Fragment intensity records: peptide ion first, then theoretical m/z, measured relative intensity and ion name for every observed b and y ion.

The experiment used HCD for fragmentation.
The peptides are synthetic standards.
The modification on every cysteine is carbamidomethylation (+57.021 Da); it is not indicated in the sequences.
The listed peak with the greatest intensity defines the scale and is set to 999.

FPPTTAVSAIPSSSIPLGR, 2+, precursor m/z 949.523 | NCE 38
175.1190;74 (y1)
232.1404;23 (y2)
245.1284;196 (b2)
342.1812;20 (b3)
442.2773;324 (y4)
443.2289;8 (b4)
544.2766;21 (b5)
555.3613;41 (y5)
615.3137;59 (b6)
642.3933;32 (y6)
714.3821;34 (b7)
729.4254;38 (y7)
816.4574;35 (y8)
827.4622;17 (y17^2)
872.4512;35 (b9)
875.9885;182 (y18^2)
913.5101;999 (y9)
1026.5942;199 (y10)
1097.6313;210 (y11)
1184.6633;529 (y12)
1283.7318;269 (y13)
1354.7689;157 (y14)
1455.8165;94 (y15)
1556.8643;51 (y16)
1653.9170;273 (y17)

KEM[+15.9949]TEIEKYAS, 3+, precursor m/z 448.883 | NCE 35
106.0499;999 (y1)
177.0870;113 (y2)
258.1448;522 (b2)
355.6896;54 (y6^2)
405.1802;180 (b3)
468.2453;359 (y4)
506.2279;325 (b4)
597.2878;438 (y5)
635.2705;431 (b5)
710.3719;167 (y6)
748.3546;90 (b6)
877.3972;56 (b7)

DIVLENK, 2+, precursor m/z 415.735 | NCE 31
147.1128;394 (y1)
229.1183;405 (b2)
261.1557;550 (y2)
390.1983;224 (y3)
503.2824;535 (y4)
570.3134;101 (b5)
602.3508;999 (y5)

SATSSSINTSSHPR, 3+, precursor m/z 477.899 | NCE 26
159.0764;414 (b2)
175.1190;17 (y1)
260.1241;89 (b3)
272.1717;137 (y2)
342.6748;18 (y6^2)
399.6963;49 (y7^2)
409.2306;53 (y3)
456.2383;62 (y8^2)
496.2627;60 (y4)
499.7543;133 (y9^2)
543.2703;475 (y10^2)
583.2947;124 (y5)
586.7864;537 (y11^2)
637.3102;999 (y12^2)
672.8287;48 (y13^2)
684.3423;112 (y6)
798.3853;177 (y7)
1085.5334;27 (y10)